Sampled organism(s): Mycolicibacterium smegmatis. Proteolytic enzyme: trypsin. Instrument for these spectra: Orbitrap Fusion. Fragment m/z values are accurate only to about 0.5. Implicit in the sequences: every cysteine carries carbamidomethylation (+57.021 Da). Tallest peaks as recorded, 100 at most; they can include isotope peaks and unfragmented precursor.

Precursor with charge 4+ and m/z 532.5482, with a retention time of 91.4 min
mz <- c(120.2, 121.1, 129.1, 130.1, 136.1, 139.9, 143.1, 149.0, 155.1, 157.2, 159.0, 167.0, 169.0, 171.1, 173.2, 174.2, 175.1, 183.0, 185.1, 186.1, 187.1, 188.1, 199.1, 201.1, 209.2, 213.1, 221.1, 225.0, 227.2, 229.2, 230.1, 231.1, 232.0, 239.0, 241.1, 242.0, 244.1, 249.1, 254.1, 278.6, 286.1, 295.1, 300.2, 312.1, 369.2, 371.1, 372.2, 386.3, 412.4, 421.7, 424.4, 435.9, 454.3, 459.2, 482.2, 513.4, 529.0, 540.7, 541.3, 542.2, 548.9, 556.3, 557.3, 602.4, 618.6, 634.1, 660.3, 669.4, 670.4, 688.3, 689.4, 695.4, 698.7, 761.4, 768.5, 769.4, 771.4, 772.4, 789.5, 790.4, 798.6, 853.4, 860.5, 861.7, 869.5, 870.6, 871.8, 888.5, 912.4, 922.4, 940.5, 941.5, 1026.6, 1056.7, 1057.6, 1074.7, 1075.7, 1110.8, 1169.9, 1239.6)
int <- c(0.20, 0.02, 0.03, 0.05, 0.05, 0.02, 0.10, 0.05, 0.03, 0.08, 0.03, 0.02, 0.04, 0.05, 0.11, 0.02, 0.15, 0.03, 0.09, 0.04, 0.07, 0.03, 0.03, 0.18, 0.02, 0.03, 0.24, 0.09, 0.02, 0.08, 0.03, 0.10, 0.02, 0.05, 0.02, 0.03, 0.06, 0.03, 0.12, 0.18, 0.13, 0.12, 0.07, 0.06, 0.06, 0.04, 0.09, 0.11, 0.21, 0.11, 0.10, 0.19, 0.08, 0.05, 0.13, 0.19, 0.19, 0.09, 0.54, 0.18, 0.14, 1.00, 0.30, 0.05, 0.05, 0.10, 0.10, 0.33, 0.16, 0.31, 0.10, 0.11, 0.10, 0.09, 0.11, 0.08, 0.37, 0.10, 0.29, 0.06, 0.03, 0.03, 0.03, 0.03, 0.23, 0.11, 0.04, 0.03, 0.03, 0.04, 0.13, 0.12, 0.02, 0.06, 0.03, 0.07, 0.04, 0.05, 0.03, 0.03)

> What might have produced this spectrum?
RALAEFTVEGLATVIPFHR
Probability: 0.99
Other possibilities: none in contention

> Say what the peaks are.
556.3: y4, 541.3: b5, 771.4: b7-18, 669.4: y5, 688.3: b6, 557.3: y4 isotope, 789.5: b7, 869.5: y7, 412.4: b4, 120.2: imm. F, 513.4: a5, 529.0: b10-18^2+, 542.2: b5 isotope, 175.1: y1, 940.5: y8, 295.1: y2-17, 870.6: y7 isotope, 768.5: y6, 689.4: b6 isotope, 772.4: b7-18 isotope, 634.1: y17^3+, 761.4: a7, 1074.7: b10, 790.4: b7 isotope, 1110.8: y10, 459.2: y3, 171.1: b3^2+, 1075.7: b10 isotope, 860.5: a8, 129.1: a1, 888.5: b8, 1239.6: y11